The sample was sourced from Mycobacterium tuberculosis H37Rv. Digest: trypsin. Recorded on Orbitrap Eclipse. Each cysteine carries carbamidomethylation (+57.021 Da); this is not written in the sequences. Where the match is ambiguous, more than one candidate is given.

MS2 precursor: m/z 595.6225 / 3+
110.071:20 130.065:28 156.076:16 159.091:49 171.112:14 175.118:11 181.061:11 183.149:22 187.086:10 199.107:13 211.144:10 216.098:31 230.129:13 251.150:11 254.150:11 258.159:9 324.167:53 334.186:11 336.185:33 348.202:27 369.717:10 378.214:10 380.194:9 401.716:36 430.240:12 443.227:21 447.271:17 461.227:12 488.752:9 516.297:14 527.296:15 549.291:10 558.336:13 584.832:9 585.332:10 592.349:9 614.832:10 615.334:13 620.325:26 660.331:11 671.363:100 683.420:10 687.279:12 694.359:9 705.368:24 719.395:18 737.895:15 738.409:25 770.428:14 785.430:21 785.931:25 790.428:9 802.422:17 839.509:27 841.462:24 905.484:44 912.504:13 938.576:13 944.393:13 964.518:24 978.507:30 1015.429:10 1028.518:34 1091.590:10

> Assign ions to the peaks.
imm. H = 110.071; y1 = 156.076; imm. W = 159.091; a2 = 230.129; y3 = 324.167; y6++ = 336.185; internal PLH = 348.202; internal VPLH = 447.271; y4 = 461.227; internal PLHPA = 516.297; y6 = 671.363; b6 = 687.279; y7 = 770.428; y8 = 841.462; y9 = 912.504; b8 = 944.393; b9 = 1015.429

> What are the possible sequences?
WAGQDEWAAVPLHPAH
Assignment confidence: 99%
Probable co-eluting peptide: TPLPVHLPEPM[Oxidation]AAQLR/3 at m/z 595.99, with y1 = 175.118; b2 = 199.107; y5 = 558.336; y6 = 705.368; y7 = 802.422; y9 = 1028.518